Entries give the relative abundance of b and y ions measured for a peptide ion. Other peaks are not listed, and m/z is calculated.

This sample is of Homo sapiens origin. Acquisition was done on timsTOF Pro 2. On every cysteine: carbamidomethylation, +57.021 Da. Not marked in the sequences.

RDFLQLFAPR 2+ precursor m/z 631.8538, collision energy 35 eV
{272.135, 37} = b(2); {272.172, 23} = y(2); {343.209, 86} = y(3); {532.288, 61} = b(4); {660.346, 100} = b(5)
{731.420, 33} = y(6); {773.430, 11} = b(6); {844.504, 47} = y(7); {920.499, 22} = b(7); {991.536, 10} = b(8)
{991.572, 24} = y(8); {1088.589, 10} = b(9); {1106.599, 51} = y(9)

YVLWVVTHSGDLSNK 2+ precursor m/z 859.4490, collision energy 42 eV
{263.139, 50} = b(2); {348.188, 75} = y(3); {376.223, 67} = b(3); {461.272, 54} = y(4); {562.302, 100} = b(4)
{576.299, 30} = y(5); {633.320, 30} = y(6); {661.371, 11} = b(5); {720.352, 30} = y(7); {760.439, 25} = b(6)
{857.411, 20} = y(8); {861.487, 17} = b(7); {958.459, 39} = y(9); {998.546, 10} = b(8); {1057.527, 27} = y(10)
{1085.578, 17} = b(9); {1142.599, 12} = b(10); {1156.596, 21} = y(11); {1257.626, 10} = b(11); {1342.675, 16} = y(12)
{1370.710, 5} = b(12); {1457.742, 5} = b(13)

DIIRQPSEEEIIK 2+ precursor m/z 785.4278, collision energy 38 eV
{260.197, 100} = y(2); {342.202, 74} = b(3); {373.281, 67} = y(3); {498.303, 53} = b(4); {502.324, 25} = y(4)
{626.362, 44} = b(5); {631.366, 42} = y(5); {723.415, 57} = b(6); {760.409, 11} = y(6); {939.489, 71} = b(8)
{944.494, 53} = y(8); {1068.532, 11} = b(9); {1197.575, 70} = b(10); {1228.653, 24} = y(10); {1310.659, 45} = b(11)
{1341.737, 11} = y(11); {1423.743, 28} = b(12)